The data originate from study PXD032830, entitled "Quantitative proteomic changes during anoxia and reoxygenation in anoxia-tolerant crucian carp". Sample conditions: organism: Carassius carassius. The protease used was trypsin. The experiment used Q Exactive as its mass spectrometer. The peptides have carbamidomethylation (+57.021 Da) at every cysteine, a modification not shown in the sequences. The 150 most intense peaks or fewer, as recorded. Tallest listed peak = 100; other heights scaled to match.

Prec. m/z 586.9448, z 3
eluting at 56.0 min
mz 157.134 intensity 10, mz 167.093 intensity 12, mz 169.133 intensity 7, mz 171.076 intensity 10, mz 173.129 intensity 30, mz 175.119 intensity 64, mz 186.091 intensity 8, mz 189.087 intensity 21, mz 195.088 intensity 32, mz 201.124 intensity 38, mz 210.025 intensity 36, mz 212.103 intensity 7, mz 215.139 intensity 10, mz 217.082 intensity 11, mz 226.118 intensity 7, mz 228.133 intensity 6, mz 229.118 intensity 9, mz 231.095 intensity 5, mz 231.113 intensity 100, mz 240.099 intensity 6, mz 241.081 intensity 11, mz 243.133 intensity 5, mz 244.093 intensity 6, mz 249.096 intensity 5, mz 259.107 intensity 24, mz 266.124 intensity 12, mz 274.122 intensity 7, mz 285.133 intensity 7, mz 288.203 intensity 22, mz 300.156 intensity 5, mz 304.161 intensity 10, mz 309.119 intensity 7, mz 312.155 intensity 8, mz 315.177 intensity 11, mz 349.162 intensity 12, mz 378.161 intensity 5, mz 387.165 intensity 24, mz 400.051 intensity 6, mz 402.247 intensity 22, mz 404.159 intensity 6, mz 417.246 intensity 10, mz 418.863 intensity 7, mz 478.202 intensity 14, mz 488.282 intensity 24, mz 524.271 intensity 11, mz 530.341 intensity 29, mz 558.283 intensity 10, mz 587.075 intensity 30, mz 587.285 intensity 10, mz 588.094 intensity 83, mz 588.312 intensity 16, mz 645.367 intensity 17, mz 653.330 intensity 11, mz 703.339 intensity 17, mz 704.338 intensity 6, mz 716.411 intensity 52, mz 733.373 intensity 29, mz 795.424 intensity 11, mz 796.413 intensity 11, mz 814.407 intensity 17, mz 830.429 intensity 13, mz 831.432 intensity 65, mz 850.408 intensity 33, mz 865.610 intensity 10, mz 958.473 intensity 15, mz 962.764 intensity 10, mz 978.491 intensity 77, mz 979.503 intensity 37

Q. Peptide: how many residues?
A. Length: 15 residues.

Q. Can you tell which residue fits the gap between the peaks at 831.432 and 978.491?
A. A difference of 147.059 is observed; it matches phenylalanine (F), residue mass 147.068.

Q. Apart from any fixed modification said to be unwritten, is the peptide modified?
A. Yes. To report: cyclisation to pyroglutamate on the N-terminus.

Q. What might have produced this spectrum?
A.
  [Gln->pyro-Glu]-QFQEAGHFDADNIRK	high, 99%

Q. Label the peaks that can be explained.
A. 231.113 a2, 259.107 b2, 266.124 int. AGH, 387.165 b3, 530.341 y4, 558.283 y9++, 645.367 y5, 716.411 y6, 814.407 y7-NH3, 831.432 y7, 978.491 y8, 979.503 y8 M+1

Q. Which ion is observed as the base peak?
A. m/z 231.113 is labelled a2, which refers to the first 2 residues (QF), charge 1+, minus CO.